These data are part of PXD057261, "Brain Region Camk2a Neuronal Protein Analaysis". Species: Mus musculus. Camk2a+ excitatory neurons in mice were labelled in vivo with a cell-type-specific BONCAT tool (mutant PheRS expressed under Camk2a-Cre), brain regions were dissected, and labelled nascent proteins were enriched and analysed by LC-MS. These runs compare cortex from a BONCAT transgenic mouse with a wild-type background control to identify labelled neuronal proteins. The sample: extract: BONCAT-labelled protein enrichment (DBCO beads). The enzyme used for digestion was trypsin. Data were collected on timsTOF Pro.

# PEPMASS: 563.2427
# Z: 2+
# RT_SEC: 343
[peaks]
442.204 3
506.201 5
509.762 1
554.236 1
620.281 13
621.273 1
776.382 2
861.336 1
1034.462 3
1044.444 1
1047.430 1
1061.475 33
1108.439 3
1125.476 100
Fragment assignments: {"y5": 620.28, "b4": 506.20, "b4-64": 442.20, "precursor-18(2+)": 554.24, "precursor": 1125.48}
Assignment: RSM[+15.9949]DPSC[+57.0215]TR 0.60
Measured neutral mass: 1124.471 Da